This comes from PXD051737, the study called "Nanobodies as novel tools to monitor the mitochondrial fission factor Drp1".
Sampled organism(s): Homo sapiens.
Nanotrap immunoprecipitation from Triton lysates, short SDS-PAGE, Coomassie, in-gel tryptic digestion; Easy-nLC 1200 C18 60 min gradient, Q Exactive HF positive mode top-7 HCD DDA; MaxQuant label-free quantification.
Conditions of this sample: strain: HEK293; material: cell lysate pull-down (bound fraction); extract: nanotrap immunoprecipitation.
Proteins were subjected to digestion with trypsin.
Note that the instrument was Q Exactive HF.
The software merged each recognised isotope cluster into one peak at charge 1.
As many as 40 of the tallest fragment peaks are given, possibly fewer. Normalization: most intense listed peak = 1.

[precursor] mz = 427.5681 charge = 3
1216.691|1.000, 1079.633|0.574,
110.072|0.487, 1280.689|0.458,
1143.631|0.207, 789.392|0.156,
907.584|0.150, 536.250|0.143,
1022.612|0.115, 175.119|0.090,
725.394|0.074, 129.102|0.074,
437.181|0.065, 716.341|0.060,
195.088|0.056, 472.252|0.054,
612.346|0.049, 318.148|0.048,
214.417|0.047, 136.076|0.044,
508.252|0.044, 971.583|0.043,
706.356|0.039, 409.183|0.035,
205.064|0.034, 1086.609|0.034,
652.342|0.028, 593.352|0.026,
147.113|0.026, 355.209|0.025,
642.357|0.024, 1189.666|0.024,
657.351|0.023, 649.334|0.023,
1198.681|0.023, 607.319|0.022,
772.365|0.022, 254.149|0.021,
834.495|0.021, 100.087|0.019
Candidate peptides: {"HGDVVVVRPM[+15.9949]R": "99%"}
Mods: oxidation on M10 | Elemental formula: C54H93N19O15S | Explained intensity: 52% | Cleavages seen: 7 of 10 | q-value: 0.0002 | From protein: Cytoplasmic tRNA 2-thiolation protein 2 (CTU2, Q2VPK5) | Location: 298-308 | Protein's organism: Homo sapiens | Precursor neutral mass: 1279.682 Da
Annotation: y10-CH4SO+ at 1079.633 | imm(H) at 110.072 | p+ at 1280.689 | y10+ at 1143.631 | y8-CH4SO+ at 907.584 | y9-CH4SO+ at 1022.612 | y1+ at 175.119 | b2+ at 195.088 | b5+ at 508.252 | y8+ at 971.583 | b4+ at 409.183 | y9+ at 1086.609 | y3-CH4SO+ at 355.209 | y5-NH3+ at 657.351 | b6+ at 607.319